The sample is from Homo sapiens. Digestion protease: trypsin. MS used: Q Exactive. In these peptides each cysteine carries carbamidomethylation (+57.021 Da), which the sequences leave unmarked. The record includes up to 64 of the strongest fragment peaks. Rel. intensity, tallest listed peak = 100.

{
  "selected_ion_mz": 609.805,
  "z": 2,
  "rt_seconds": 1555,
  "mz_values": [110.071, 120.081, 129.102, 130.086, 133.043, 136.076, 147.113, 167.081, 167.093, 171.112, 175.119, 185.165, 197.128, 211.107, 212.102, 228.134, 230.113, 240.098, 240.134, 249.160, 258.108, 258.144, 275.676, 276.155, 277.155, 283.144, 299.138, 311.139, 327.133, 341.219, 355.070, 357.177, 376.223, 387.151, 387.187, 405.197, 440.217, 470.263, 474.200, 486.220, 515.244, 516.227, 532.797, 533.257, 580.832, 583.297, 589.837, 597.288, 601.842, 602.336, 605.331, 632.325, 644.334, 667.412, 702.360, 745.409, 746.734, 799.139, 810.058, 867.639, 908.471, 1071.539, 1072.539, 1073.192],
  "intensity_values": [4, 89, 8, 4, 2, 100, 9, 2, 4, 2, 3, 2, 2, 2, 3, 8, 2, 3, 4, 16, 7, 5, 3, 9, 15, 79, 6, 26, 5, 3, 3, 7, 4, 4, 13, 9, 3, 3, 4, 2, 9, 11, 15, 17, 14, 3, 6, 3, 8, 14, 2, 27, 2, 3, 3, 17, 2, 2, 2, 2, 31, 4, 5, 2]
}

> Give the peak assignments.
y1: 147.113
y2: 276.155
y3: 405.197
y4: 533.257
y5: 632.325
y6: 745.409
y7: 908.471
y8: 1071.539
b2: 311.139
b3: 474.200
y1-H2O: 129.102
y1-NH3: 130.086
y2-H2O: 258.144
y3-H2O: 387.187
y4-H2O: 515.244
y4-NH3: 516.227
a2: 283.144
int. VQ: 228.134
int. QE-CO: 230.113
int. QE-H2O: 240.098
int. YI-CO: 249.160
int. QE: 258.108
int. YI: 277.155
int. YY-CO: 299.138
int. YY: 327.133
int. IVQ: 341.219
int. VQE: 357.177
int. YIV: 376.223
int. QEE: 387.151
int. YYI: 440.217
int. IVQE: 470.263
int. VQEE: 486.220
imm F: 120.081
imm Y: 136.076

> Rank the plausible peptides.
{"FYYIVQEEK": "99%"}

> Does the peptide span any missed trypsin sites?
No.